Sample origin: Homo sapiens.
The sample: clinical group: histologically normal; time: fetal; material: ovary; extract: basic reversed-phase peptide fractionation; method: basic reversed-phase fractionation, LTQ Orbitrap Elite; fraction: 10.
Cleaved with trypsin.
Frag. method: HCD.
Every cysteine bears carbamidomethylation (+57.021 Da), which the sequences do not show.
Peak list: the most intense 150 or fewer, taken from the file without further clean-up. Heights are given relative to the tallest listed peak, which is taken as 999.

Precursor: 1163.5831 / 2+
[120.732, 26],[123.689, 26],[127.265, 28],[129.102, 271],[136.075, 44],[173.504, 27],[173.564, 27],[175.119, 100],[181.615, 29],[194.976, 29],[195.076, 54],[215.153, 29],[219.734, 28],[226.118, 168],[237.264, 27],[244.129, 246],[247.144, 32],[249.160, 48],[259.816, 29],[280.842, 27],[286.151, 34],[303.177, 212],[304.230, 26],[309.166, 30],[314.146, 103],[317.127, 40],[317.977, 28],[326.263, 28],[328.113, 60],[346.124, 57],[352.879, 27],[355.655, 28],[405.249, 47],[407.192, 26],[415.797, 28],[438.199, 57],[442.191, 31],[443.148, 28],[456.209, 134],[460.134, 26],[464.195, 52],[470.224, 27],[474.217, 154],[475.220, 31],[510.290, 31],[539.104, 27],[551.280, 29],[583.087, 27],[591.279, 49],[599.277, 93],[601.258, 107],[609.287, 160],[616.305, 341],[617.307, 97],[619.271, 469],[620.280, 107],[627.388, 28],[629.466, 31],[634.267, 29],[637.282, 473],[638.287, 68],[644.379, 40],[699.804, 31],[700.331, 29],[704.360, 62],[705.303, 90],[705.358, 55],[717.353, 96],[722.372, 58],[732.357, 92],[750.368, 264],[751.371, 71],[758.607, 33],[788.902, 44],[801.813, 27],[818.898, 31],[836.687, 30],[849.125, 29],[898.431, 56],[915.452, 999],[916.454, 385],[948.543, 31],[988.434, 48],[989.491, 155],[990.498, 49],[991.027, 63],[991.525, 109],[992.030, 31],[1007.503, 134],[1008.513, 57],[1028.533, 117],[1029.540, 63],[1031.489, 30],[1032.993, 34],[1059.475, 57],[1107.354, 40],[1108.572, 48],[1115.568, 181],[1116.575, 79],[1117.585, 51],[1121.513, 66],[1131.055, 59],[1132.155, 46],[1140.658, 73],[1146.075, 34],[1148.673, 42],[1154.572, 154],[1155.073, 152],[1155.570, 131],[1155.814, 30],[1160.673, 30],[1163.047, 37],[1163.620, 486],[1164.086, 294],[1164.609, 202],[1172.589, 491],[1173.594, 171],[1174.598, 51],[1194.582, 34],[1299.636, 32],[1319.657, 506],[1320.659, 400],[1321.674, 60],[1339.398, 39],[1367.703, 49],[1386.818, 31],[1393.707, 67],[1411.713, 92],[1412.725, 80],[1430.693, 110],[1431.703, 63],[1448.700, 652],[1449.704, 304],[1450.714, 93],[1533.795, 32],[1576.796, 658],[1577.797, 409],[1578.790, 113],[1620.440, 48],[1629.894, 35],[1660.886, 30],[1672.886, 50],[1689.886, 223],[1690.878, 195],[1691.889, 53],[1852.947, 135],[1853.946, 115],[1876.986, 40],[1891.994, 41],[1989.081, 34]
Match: ETDKYIKEFGSLPTTPSEQR (confidence 99%)
Modifications: none
Theoretical neutral mass: 2325.1489 Da
Error: +1.2 ppm
Backbone bonds with an ion: 14 of 19
Organism: Homo sapiens
Measured neutral mass: 2325.152 Da
Order taken from the database: E1-D3, P13-T14, P16-E18
Annotation:
136.075,Imm-Y
175.119,y1
244.129,internal-DK
286.151,y2-NH3
303.177,y2
328.113,b3-H2O
346.124,b3
405.249,internal-KYI
407.192,internal-DKY
442.191,internal-PSEQ
456.209,b4-H2O
474.217,b4
475.220,b4 isotope
599.277,y5-NH3
609.287,a5
616.305,y5
617.307,y5 isotope
619.271,b5-H2O
620.280,b5-H2O isotope
637.282,b5
638.287,b5 isotope
700.331,y6-NH3
717.353,y6
722.372,a6
732.357,b6-H2O
750.368,b6
751.371,b6 isotope
788.902,y14 2+
898.431,y8-NH3
915.452,y8
916.454,y8 isotope
989.491,b8-H2O
990.498,b8-H2O isotope
991.027,y17 2+
991.525,y17 2+ isotope
992.030,y17 2+ 2nd isotope
1007.503,b8
1008.513,b8 isotope
1028.533,y9
1029.540,y9 isotope
1115.568,y10
1116.575,y10 isotope
1117.585,y10 2nd isotope
1154.572,b9
1155.570,b9 isotope
1172.589,y11
1173.594,y11 isotope
1174.598,y11 2nd isotope
1319.657,y12
1320.659,y12 isotope
1393.707,b12-H2O
1411.713,b12
1412.725,b12 isotope
1430.693,y13-H2O
1431.703,y13-H2O isotope
1448.700,y13
1449.704,y13 isotope
1450.714,y13 2nd isotope
1576.796,y14
1577.797,y14 isotope
1578.790,y14 2nd isotope
1689.886,y15
1690.878,y15 isotope
1691.889,y15 2nd isotope
1852.947,y16
1853.946,y16 isotope